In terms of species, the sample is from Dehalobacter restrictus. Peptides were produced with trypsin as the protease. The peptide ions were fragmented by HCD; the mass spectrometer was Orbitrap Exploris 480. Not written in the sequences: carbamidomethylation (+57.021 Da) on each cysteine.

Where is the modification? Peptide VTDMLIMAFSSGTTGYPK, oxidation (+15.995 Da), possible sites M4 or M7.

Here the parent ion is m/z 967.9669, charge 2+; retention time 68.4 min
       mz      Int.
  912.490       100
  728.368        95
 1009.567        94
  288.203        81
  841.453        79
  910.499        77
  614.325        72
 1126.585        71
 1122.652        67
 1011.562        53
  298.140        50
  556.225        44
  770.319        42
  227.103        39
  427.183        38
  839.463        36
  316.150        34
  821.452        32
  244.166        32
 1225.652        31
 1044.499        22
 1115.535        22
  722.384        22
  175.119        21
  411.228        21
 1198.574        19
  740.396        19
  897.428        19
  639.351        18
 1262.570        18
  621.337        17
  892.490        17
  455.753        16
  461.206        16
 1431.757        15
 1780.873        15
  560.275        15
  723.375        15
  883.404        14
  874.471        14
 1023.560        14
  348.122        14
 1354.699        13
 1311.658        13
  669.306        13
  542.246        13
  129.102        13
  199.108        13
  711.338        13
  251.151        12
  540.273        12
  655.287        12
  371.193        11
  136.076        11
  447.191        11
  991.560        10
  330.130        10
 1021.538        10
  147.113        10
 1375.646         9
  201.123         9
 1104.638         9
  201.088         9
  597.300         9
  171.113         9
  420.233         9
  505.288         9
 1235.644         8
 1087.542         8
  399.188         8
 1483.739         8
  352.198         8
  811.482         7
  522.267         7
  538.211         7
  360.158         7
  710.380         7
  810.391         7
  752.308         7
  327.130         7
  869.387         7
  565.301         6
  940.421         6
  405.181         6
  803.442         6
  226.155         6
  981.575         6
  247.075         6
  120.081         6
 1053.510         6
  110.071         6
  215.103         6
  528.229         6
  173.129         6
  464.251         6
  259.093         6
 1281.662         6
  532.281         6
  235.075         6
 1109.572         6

Ion(s) b4 at 447.191, b5 at 560.275 and y12 at 1262.570: match for M7, no match for M4. Result: site M7, VTDMLIM[Oxidation]AFSSGTTGYPK.

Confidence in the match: 99%
Peak annotations:
120.08: imm(F)
129.10: y1-H2O
136.08: imm(Y)
147.11: y1
173.13: a2
201.12: b2
226.16: y2-H2O
244.17: y2
298.14: b3-H2O
316.15: b3
447.19: b4
464.25: y4
532.28: a5
560.28: b5
565.30: y5
723.38: y7
810.39: y8
897.43: y9
1044.50: y10
1115.54: y11
1198.57: y12-CH4SO
1262.57: y12
1311.66: y13-CH4SO
1375.65: y13
Likely co-fragmented peptide: IHTSTVTVAVLPEAEEVDVAINPNDIR/3 at m/z 968.18, with y1 175.12, b2 251.15, y2 288.20, b3 352.20, y5 614.33, y6 728.37, b7 740.40, b8 839.46, y7 841.45, b9 910.50, y8 912.49, b10 1009.57, y9 1011.56, b11 1122.65, y10 1126.59, y11 1225.65, y12 1354.70, y13 1483.74, y16 1780.87